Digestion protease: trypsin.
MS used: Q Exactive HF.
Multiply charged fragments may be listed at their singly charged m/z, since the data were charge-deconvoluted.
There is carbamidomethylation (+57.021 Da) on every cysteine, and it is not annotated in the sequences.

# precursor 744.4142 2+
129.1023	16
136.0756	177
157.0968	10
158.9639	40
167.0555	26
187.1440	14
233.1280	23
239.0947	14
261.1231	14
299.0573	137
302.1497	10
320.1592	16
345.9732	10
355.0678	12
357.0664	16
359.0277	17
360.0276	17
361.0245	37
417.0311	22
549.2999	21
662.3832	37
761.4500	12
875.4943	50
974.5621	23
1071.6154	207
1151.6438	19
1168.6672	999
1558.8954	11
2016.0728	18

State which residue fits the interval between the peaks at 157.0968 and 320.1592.
It works out to 163.0624, which fits tyrosine (Y) (residue mass 163.0633).

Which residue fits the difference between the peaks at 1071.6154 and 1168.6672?
The gap is 97.0518, which matches proline (P), residue mass 97.0528.

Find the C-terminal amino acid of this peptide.
Arginine (R).

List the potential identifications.
GVYPPVNVLSSLSR
Probability correct: 99%

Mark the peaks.
129.1023  a2+
136.0756  imm Y
157.0968  b2+
233.1280  internal-YP-CO
261.1231  internal-YP
302.1497  b3-H2O+
320.1592  b3+
549.2999  y5+
662.3832  y6+
761.4500  y7+
875.4943  y8+
974.5621  y9+
1071.6154  y10+
1151.6438  y11-NH3+
1168.6672  y11+

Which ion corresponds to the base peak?
The peak at m/z 1168.6672 is the ion y11+, which here means the last 11 residues (PPVNVLSSLSR), charge 1+.

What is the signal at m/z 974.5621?
The ion y9+ accounts for m/z 974.5621: the last 9 residues (VNVLSSLSR), charge 1+.